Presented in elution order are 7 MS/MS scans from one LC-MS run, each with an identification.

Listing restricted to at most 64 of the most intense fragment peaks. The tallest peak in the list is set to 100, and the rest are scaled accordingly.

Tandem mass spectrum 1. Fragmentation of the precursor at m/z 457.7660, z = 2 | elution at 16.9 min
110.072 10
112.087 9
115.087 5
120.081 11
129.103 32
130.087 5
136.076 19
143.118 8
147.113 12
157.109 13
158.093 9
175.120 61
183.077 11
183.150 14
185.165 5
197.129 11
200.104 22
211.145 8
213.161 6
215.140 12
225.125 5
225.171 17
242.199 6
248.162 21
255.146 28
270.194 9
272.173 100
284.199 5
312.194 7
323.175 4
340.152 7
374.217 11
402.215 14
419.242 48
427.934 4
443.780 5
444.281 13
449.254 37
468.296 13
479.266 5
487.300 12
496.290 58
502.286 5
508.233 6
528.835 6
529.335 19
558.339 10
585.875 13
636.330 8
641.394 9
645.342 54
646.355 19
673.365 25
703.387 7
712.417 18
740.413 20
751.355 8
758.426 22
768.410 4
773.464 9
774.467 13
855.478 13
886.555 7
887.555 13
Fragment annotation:
y1 +R	175.120
y3 +PF	419.242
y5 +PE	645.342
y5^2	323.175
y6 +I	758.426
b2 +RI	270.194
b4 +PE	496.290
b6 +PF	740.413
y1-H2O	157.109
y1-NH3	158.093
y3-NH3	402.215
b4-NH3	479.266
a2	242.199
a4	468.296
a6	712.417
precursor-NH3^2	449.254
imm. R-NH3	112.087
imm. F	120.081
Best hit: RIPEPFR
Estimated confidence: 98%
Runners-up: none close
Formula: C42H67N13O10 | Residues the ladder does not order: P3-E4, P5-F6
Likely also present: ELDALQAR/2 at m/z 458.25, with y3 374.217, y4 487.300, y5 558.339, y6 673.365

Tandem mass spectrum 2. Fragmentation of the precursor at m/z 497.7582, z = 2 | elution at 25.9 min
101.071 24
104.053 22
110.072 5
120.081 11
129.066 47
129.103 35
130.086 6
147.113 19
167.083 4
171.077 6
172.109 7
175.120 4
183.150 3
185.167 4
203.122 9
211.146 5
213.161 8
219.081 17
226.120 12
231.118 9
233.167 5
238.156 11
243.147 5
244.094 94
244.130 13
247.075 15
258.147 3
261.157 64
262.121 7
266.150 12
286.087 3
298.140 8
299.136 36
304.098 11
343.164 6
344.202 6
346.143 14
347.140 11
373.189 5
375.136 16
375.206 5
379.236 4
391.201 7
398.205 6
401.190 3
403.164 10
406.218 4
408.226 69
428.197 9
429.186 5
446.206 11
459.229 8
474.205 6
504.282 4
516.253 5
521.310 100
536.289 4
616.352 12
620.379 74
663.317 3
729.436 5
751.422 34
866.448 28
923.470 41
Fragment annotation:
y1 +K	147.113
y2 +N	261.157
y3 +F	408.226
y4 +L	521.310
y5 +V	620.379
y6 +M	751.422
y7 +D	866.448
y8 +G	923.470
b2 +AG	129.066
b3 +D	244.094
b4 +M	375.136
b5 +V	474.205
y1-H2O	129.103
y1-NH3	130.086
y2-H2O	243.147
y2-NH3	244.130
y3-NH3	391.201
y4-NH3	504.282
a2	101.071
a4	347.140
a5	446.206
internal VL-CO	185.167
internal MV-CO	203.122
internal VL	213.161
internal DM-CO	219.081
internal MV	231.118
internal DM	247.075
internal FN	262.121
internal GDM	304.098
internal MVL	344.202
internal DMV	346.143
internal LFN	375.206
internal GDMV	403.164
internal DMVL	459.229
imm. M	104.053
imm. F	120.081
Best hit: AGDMVLFNK
Estimated confidence: 99%
Runners-up: none close
Formula: C44H71N11O13S | Residues the ladder does not order: none

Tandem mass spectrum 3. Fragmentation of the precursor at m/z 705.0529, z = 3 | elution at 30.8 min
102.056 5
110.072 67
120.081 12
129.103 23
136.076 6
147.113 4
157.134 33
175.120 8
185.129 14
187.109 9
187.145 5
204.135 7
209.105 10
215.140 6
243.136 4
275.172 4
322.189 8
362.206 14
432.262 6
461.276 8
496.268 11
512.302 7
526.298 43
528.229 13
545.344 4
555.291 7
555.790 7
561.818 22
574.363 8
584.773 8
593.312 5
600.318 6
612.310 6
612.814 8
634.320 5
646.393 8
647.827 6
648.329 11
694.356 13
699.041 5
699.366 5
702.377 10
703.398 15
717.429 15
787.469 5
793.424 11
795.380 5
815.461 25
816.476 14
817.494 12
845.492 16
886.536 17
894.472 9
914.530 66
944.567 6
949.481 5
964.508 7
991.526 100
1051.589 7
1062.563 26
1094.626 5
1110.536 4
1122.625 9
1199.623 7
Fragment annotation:
y1 +R	175.120
y2 +F	322.189
y5 +AAE	593.312
y6 +T	694.356
y7 +V	793.424
y8 +T	894.472
y9 +P	991.526
y9^2	496.268
y10 +A	1062.563
y11 +H	1199.623
y11^2	600.318
b5	702.377
b6 +L	815.461
b7 +V	914.530
b8 +H	1051.589
b8^2	526.298
b9 +A	1122.625
b9^2	561.818
a6	787.469
a7	886.536
a9	1094.626
internal HA	209.105
imm. E	102.056
imm. H	110.072
imm. F	120.081
imm. Y	136.076
Best hit: RYWPVLVHAPTVTAAEFR
Estimated confidence: 99%
Runners-up: none close
Formula: C100H149N27O24 | Residues the ladder does not order: R1-V5, A14-E16
Likely also present: AIEKVHDSLDNALELVSAGK/3 at m/z 703.72, with y1 147.113, b2 185.129, y2 204.135, y3 275.172, y4 362.206, y5 461.276, y6 574.363, y7 703.398

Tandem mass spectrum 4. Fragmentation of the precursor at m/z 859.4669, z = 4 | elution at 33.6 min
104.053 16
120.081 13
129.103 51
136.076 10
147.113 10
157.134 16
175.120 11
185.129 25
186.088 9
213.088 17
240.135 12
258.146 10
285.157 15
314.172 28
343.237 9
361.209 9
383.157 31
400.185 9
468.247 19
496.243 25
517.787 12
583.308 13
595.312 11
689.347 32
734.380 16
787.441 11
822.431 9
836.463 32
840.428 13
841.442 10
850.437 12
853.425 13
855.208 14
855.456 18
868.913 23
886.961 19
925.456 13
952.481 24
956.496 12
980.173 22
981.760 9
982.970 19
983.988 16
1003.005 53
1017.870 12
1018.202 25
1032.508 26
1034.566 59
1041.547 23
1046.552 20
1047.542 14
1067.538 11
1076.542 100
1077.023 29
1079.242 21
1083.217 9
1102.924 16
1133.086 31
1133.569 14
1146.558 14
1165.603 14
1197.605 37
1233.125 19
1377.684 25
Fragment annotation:
y1 +R	175.120
y25^2	1377.684
y26^3 +L	956.496
y27^3 +A	980.173
y28^3 +L	1017.870
y29^3 +A	1041.547
y30^3 +I	1079.242
y31^3 +A	1102.924
precursor-NH3^4	855.208
imm. M	104.053
imm. Y	136.076
precursor-NH3^4 isotope	855.456
y28^3 isotope	1018.202
Best hit: KAIALALEMLRPGDALLVAGKGHEDYQQVGDR
Estimated confidence: 90%
Runners-up: none close
Formula: C150H248N44O46S | Residues the ladder does not order: E8-D31
Likely also present: QGVDIVDLGMGNPDMPTPQHIVDK/3 at m/z 859.42, with y1 147.113, b2 186.088, b3 285.157, y3 361.209, b4 400.185, y7 836.463, y9 1034.566

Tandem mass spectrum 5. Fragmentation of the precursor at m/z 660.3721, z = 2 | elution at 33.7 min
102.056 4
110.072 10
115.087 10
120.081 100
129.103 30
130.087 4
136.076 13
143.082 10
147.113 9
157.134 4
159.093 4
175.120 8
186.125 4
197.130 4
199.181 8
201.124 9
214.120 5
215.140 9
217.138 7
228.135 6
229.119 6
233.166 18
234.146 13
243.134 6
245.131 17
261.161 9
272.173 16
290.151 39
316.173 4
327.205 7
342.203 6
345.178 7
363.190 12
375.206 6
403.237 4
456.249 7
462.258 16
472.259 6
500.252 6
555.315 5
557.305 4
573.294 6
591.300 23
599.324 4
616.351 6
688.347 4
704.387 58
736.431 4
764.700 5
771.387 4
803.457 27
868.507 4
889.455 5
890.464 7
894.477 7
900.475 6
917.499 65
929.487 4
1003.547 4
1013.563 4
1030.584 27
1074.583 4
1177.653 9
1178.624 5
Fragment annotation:
y1 +K	147.113
y2 +S	234.146
y3 +E	363.190
y4 +V	462.258
y5 +E	591.300
y6 +I	704.387
y7 +V	803.457
y8 +N	917.499
y9 +L	1030.584
y10 +F	1177.653
b2 +AA	143.082
b3 +F	290.151
b4 +L	403.237
b6 +NV	616.351
y1-H2O	129.103
y1-NH3	130.087
y3-H2O	345.178
y5-H2O	573.294
y8-NH3	900.475
y9-NH3	1013.563
b5-NH3	500.252
b6-NH3	599.324
a2	115.087
internal NV-CO	186.125
internal EV-CO	201.124
internal NV	214.120
internal IE-CO	215.140
internal LN	228.135
internal EV	229.119
internal FL-CO	233.166
internal IE	243.134
internal FL	261.161
internal LNV	327.205
internal VIE	342.203
internal FLN	375.206
internal NVIE	456.249
imm. E	102.056
imm. F	120.081
Best hit: AAFLNVIEVESK
Estimated confidence: 99%
Runners-up: none close
Formula: C60H98N14O19 | Residues the ladder does not order: none

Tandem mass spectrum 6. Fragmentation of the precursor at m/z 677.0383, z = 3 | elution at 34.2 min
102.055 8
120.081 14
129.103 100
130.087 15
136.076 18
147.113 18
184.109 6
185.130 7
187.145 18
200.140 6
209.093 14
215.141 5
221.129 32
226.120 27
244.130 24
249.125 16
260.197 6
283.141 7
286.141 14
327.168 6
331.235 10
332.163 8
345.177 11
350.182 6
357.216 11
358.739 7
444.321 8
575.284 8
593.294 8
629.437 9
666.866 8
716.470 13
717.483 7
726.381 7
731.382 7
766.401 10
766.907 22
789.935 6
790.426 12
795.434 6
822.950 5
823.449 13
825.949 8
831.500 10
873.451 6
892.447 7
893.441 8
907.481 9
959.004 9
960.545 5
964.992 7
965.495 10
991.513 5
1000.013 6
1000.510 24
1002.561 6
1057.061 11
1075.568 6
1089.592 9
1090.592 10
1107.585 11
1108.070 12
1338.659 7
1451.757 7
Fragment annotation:
y9	1002.561
y10 +S	1089.592
y14^2	766.401
y15^2 +L	822.950
b3 +IGD	286.141
imm. E	102.055
y10 isotope	1090.592
Best hit: IGDVLAEELSTDEAKGLIR
Estimated confidence: 90%
Runners-up: none close
Formula: C87H149N23O32 | Residues the ladder does not order: I1-D3, A6-L9, T11-R19
Likely also present: DKTFTIADYAKLDFDEDSGKIALK/4 at m/z 676.85, with y1 147.113, b2 244.130, y2 260.197, y3 331.235, b3 345.177, y4 444.321, b5 593.294, y6 629.437, y7 716.470, y8 831.500, b8 892.447, y9 960.545, y10 1075.568

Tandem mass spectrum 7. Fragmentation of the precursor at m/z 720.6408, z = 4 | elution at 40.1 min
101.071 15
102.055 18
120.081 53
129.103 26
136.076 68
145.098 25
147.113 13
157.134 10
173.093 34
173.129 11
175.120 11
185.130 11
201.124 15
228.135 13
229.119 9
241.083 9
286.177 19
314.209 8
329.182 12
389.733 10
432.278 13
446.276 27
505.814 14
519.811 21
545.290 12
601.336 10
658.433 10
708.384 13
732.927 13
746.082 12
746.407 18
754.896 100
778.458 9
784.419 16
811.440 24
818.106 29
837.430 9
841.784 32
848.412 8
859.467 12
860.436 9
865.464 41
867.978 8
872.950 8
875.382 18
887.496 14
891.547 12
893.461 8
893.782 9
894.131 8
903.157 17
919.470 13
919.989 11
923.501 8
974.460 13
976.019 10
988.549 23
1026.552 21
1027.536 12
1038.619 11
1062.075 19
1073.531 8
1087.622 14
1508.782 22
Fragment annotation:
y1 +R	175.120
y12^2	732.927
y16^2	976.019
y17^2 +T	1026.552
y18^2 +A	1062.075
y18^3	708.384
y19^3 +L	746.082
y20^3 +D	784.419
y21^3 +T	818.106
y22^3 +A	841.784
y23^3 +A	865.464
y24^3 +L	903.157
b2 +TA	173.093
b3 +L	286.177
y7-NH3	893.461
a2	145.098
imm. E	102.055
Best hit: TALAATDLATLEEDIATLRAEREHLR
Estimated confidence: 90%
Runners-up: none close
Formula: C122H207N37O43 | Residues the ladder does not order: T1-A2, L11-D14, I15-L25
Likely also present: M[Oxidation]LVDDLGDVVVTNDGVTILR/3 at m/z 720.72, with y6 658.433, b8 875.382, y8 887.496, b9 974.460, y9 988.549, b10 1073.531, y10 1087.622

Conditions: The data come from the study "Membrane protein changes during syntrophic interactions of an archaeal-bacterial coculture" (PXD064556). Organisms in this study: Nitratidesulfovibrio vulgaris str. Hildenborough and Methanococcus maripaludis S2. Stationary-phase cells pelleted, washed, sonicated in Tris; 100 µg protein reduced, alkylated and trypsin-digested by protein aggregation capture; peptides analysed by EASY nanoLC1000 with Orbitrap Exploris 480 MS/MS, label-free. Sample details: material: whole cells; medium: CCMA medium, anaerobic, 37 °C; time: stationary phase. Proteins were subjected to digestion with trypsin. Data were collected with HCD fragmentation on Orbitrap Exploris 480.